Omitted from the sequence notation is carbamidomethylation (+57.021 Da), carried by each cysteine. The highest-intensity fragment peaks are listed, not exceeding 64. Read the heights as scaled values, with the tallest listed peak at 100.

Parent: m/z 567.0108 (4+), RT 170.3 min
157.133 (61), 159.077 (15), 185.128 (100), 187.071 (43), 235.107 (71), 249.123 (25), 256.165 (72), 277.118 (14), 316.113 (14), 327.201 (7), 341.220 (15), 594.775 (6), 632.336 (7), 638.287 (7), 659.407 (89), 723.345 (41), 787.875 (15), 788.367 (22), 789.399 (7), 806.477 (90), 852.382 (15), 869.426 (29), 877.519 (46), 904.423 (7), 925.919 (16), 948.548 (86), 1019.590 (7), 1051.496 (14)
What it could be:
1. VGEEFEEGLSHFDFSAAHTR | strong
Modifications: none; Molecular formula: C100H141N27O34; Error: +0.3 ppm; Intensity explained: 14%; Bonds covered: 9 of 19; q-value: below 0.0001; From protein: D-arabinose 1-dehydrogenase (PP_4932, Q88D95)
Peak labels:
mz,ion
594.775,y10²⁺
638.287,y11²⁺
723.345,y13²⁺
787.875,y14²⁺
789.399,y7
852.382,y15²⁺
904.423,y8
925.919,y16²⁺
1051.496,y9

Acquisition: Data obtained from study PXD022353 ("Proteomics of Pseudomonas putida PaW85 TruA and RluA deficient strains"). Organism of origin: Pseudomonas putida KT2440. Recorded for this sample: strain: PaW85 (KT2440 isogenic); material: whole cells; genotype: wild type; medium: M9 glucose + casamino acids; time: mid-log phase. The proteins underwent trypsin digestion. The instrument in this experiment was LTQ Orbitrap XL.